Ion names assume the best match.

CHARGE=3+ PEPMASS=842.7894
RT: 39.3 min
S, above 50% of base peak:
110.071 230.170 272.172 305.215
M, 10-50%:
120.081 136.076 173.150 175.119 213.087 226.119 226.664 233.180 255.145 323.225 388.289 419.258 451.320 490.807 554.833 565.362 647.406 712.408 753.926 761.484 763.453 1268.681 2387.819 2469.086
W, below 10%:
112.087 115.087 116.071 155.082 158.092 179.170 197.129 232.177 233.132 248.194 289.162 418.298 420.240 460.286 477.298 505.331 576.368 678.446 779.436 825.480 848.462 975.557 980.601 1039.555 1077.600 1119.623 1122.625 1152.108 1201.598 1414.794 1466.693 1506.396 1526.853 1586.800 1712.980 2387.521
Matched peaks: 305.215 -> tag ion, 419.258 -> b1, 451.320 -> y1, 490.807 -> b3++, 554.833 -> b4++, 565.362 -> y2, 678.446 -> y3, 712.408 -> b7++, 761.484 -> y4-CH4SO, 825.480 -> y4, 980.601 -> b3, 1039.555 -> y6-CH4SO
Best hit: (tmtpro)-NK(tmtpro)EQLSDM(ox)MM(ox)INK(tmtpro) 50% or (tmtpro)-NK(tmtpro)EQLSDMM(ox)M(ox)INK(tmtpro) 45%
Localization is not certain.

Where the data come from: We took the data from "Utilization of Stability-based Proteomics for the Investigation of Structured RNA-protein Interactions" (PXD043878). The biological material was derived from Homo sapiens. Sample conditions: strain: LNCaP; material: nuclear lysate. Peptides were produced with trypsin as the protease. Recorded with HCD fragmentation (instrument: Orbitrap Exploris 480).